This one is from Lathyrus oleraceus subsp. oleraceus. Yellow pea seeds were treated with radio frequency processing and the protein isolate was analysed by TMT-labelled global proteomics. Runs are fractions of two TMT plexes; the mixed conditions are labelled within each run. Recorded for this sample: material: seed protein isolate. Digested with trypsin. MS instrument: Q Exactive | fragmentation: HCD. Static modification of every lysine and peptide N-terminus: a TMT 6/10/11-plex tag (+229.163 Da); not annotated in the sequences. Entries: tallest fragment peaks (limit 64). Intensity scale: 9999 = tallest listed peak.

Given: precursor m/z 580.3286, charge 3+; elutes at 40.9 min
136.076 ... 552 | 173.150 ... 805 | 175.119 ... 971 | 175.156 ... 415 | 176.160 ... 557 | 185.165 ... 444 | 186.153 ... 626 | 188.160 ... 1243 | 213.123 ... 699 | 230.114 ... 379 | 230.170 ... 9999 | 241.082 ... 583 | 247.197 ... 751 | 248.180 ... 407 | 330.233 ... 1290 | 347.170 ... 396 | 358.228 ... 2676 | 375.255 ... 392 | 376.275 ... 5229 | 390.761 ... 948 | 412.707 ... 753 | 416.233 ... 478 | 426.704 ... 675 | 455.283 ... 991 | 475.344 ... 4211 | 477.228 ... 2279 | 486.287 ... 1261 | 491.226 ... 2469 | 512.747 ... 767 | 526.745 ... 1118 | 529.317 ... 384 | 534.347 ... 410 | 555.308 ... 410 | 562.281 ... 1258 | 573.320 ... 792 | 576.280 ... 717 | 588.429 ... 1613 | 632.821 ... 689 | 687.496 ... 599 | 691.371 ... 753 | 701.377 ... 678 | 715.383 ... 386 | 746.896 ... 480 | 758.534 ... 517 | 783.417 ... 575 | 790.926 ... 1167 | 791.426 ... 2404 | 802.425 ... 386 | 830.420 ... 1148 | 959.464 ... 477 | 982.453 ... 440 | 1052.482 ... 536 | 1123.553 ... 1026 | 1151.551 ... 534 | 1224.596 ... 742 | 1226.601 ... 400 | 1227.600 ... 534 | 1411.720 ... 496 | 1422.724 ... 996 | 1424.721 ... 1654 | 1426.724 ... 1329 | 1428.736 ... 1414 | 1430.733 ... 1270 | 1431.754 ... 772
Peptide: not identified